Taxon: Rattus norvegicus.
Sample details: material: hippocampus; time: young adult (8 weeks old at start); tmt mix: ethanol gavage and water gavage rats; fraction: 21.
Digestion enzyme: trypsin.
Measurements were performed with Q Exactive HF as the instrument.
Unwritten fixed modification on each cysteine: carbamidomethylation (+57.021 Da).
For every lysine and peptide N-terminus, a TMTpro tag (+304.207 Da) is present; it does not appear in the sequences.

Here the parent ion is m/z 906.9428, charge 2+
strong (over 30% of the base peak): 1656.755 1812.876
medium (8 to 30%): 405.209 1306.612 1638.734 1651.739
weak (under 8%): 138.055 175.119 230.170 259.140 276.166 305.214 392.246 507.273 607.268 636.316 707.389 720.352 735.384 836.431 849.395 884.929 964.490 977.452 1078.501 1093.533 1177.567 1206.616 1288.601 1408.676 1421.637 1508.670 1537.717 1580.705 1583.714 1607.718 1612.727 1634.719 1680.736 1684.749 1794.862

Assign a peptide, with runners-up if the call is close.
1. SDEVTQEISDETR [very high]

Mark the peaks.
[(175.119, "y1"), (276.166, "y2"), (405.209, "y3"), (607.268, "y5"), (720.352, "y6"), (849.395, "y7"), (977.452, "y8"), (1078.501, "y9"), (1177.567, "y10"), (1306.612, "y11"), (1421.637, "y12"), (392.246, "b1"), (507.273, "b2"), (636.316, "b3"), (735.384, "b4"), (836.431, "b5"), (964.490, "b6"), (1093.533, "b7"), (1206.616, "b8"), (1408.676, "b10"), (1537.717, "b11"), (259.140, "y2-NH3"), (1288.601, "y11-H2O"), (707.389, "a4"), (1812.876, "parent"), (305.214, "whole tag")]

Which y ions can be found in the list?
y1, y2, y3, y5, y6, y7, y8, y9, y10, y11 and y12.

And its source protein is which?
Mitogen-activated protein kinase kinase kinase kinase (Map4k5, A0A8I6AJ75), residues 804 to 816.

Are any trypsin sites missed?
No.